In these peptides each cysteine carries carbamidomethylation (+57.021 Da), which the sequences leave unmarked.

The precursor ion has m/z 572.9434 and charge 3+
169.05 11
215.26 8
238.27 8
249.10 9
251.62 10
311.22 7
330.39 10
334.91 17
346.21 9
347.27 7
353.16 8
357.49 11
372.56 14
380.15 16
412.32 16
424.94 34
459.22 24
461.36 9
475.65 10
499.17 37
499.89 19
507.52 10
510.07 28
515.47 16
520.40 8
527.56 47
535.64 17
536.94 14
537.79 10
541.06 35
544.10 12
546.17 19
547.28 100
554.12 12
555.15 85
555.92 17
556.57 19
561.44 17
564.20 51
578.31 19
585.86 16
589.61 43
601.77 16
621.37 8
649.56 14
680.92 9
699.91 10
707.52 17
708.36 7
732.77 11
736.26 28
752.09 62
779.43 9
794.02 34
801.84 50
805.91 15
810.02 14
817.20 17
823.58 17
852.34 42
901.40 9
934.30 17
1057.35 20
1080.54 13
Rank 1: VDDKYSADYLWDVK
Conf.: near certain
Modifications: none | Chemical formula: C79H113N17O26 | Precursor neutral mass: 1715.808 Da | Order taken from the database: V1-D2, D3-Y5, S6-A7, W11-D12, V13-K14
Peak identities: b2 215.26 | b5++ 311.22 | y6++ 412.32 | b9-H2O++ 520.40 | y4 547.28 | b10++ 585.86 | b5 621.37 | b12++ 736.26 | y12++ 752.09 | b7 779.43 | y6 823.58 | b9 1057.35

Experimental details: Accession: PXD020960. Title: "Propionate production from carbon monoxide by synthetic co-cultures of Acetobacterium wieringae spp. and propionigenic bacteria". Species listed for the study: Acetobacterium wieringae and Anaerotignum neopropionicum DSM 3847. Sample details: strain: Acetobacterium wieringae strain JM + Anaerotignum neopropionicum DSM 3847; material: cell pellet; treatment: carbon monoxide with 20 mM acetate; medium: basal medium with 1 mM formate, 0.1 g/L yeast extract, 20 mM acetate, CO/N2/CO2 (50:30:20) headspace; time: day 4; extract: SDS lysate, in-gel trypsin digest; fraction: gel slice 2. Protein digestion was performed with trypsin. Instrument: LTQ Orbitrap; fragmentation: CID. Low-resolution MS/MS; allow 0.5 m/z on fragment masses.